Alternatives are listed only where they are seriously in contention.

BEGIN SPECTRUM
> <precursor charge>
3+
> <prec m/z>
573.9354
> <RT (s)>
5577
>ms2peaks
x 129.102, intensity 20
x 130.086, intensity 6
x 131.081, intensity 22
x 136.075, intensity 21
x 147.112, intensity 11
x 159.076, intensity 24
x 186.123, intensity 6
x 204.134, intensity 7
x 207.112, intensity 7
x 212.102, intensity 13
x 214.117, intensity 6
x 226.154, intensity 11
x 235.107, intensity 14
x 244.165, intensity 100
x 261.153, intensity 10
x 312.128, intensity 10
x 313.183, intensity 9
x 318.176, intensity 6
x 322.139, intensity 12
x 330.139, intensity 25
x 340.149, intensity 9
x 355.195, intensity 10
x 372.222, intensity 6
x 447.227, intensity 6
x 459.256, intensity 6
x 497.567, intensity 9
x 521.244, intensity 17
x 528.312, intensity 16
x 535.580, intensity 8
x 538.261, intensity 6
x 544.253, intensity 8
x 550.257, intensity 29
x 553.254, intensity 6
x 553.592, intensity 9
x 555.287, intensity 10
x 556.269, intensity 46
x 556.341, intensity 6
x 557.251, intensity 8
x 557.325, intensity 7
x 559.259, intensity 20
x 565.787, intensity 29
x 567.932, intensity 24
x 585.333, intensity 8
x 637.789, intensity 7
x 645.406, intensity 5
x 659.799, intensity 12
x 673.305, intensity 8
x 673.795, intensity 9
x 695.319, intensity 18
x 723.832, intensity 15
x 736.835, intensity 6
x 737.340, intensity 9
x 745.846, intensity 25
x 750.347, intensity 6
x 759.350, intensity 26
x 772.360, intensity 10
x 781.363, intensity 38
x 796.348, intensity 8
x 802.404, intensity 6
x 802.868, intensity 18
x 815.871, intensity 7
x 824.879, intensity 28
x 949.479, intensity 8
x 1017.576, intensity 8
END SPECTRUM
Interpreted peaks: 147.11 y1, 204.13 y2, 261.15 y3, 131.08 y3++, 528.31 y6, 659.80 y13++, 695.32 y14++, 745.85 y15++, 497.57 y15+++, 781.36 y16++, 824.88 y17++, 550.26 y17+++, 159.08 b2, 129.10 y1-H2O, 130.09 y1-NH3, 186.12 y2-H2O, 736.84 y15-H2O++, 737.34 y15-NH3++, 772.36 y16-H2O++, 815.87 y17-H2O++, 212.10 b3-H2O, 521.24 b6-H2O, 567.93 precursor-H2O+++
Peptide candidates:
#1 ASATAHIGETNTPGLGGK with a calcium ion in place of two protons (+37.947 Da) (unlocalised) 90%
Observed mass: 1718.784 Da

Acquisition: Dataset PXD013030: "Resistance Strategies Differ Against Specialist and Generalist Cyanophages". The sample was digested using trypsin. The mass spectrometer used was Q Exactive, with HCD as the fragmentation method.